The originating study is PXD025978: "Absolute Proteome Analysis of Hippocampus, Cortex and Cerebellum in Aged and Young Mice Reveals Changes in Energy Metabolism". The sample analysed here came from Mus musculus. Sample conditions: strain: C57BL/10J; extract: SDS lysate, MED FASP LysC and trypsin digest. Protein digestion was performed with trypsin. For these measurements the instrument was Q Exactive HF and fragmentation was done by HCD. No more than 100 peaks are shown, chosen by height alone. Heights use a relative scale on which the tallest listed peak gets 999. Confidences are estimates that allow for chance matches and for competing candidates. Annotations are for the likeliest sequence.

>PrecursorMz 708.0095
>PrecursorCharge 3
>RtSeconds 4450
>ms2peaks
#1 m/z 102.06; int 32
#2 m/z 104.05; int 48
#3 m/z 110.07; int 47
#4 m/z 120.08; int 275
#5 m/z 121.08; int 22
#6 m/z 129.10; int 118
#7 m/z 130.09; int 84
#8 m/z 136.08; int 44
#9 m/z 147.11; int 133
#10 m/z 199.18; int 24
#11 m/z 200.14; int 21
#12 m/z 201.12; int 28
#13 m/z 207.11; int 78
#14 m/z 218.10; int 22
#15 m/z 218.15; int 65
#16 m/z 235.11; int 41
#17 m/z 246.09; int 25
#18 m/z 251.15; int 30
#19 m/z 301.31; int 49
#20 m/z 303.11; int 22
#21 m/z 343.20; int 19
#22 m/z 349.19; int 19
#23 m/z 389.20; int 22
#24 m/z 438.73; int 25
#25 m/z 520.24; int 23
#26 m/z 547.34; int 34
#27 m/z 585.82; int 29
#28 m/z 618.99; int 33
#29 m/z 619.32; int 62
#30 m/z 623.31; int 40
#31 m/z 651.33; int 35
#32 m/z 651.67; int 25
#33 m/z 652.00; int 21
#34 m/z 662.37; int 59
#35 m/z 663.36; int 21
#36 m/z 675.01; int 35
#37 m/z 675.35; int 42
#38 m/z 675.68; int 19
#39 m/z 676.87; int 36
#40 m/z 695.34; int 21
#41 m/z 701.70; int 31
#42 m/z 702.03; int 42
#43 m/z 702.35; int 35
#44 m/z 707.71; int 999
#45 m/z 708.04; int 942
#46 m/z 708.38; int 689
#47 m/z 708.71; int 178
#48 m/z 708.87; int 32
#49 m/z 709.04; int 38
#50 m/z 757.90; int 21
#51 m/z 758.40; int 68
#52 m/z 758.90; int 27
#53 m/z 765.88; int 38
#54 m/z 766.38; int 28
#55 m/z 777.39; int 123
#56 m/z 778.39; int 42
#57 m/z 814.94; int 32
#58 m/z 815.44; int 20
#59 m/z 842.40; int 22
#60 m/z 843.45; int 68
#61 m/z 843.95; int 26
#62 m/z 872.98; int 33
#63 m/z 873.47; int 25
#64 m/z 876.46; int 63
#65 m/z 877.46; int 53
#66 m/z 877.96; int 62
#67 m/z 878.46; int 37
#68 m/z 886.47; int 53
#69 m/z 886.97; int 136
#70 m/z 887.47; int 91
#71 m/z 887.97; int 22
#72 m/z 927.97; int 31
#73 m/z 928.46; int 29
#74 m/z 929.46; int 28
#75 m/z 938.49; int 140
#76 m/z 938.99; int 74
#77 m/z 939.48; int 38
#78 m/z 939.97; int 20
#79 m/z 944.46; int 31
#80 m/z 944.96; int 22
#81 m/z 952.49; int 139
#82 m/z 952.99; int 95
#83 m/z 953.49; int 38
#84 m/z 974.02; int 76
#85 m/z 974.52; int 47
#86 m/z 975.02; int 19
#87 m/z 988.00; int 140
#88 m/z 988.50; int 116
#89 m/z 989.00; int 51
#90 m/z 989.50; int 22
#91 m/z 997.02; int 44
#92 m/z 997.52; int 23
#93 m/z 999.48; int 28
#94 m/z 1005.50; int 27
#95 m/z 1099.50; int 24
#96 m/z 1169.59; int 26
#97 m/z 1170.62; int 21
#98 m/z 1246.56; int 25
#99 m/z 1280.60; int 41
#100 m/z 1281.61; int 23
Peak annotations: imm E 102.06, imm M 104.05, imm H 110.07, imm F 120.08, imm F isotope 121.08, y1-H2O 129.10, y1-NH3 130.09, y1 147.11, y3-NH3++ 200.14, a2 207.11, b2 235.11, y6++ 389.20, y7++ 438.73, y4 547.34, y5 662.37, y13++ 765.88, y13++ isotope 766.38, y6 777.39, y6 isotope 778.39, b7 842.40, y7 876.46, y7 isotope 877.46, y7 2nd isotope 878.46, y16++ 944.46, y16++ isotope 944.96, y8 1005.50, b10-H2O 1099.50, b11 1246.56, y11 1280.60, y11 isotope 1281.61
Putative IDs:
  FSEDLHLSSTEVDDMIRK, confident
Modified residues: none
Chemical formula: C90H144N24O33S
Calculated mass: 2121.0048 Da
Precursor mass error: +0.9 ppm
Share of listed intensity explained: 22%
Bond coverage: 9 of 17
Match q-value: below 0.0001
Order taken from the database: F1-S2, E3-L5, H6-L7, S8-T10, M15-R17